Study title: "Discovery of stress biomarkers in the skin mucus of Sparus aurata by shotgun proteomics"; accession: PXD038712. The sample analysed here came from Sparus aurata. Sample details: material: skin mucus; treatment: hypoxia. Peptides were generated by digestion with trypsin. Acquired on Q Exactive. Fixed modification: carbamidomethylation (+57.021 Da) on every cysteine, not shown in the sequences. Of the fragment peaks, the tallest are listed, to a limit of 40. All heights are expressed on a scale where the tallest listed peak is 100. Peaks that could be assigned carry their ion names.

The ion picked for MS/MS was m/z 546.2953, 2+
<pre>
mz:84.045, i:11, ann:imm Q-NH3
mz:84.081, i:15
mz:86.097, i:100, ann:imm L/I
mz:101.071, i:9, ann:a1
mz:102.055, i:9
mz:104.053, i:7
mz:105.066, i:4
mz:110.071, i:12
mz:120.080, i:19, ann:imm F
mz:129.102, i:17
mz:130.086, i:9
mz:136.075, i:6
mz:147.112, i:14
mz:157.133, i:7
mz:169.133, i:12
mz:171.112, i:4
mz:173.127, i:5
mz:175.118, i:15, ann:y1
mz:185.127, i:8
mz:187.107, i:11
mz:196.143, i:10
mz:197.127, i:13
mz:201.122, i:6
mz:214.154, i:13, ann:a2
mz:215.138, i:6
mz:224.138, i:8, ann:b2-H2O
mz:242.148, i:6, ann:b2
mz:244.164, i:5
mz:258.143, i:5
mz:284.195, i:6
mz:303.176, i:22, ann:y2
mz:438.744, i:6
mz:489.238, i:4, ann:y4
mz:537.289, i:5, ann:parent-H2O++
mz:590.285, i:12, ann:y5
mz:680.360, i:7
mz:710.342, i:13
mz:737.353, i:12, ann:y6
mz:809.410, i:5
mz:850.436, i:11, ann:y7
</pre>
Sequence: QLLFTADQR
Est. probability: 99%
Monoisotopic mass: 1090.5771 Da; Share of listed intensity explained: 53%; Source protein: Fructose-bisphosphate aldolase (ALDOC, A0A671WRF5); Residues: 122-130; Species: Sparus aurata; Stretches of unproven order: Q1-L2, A6-D7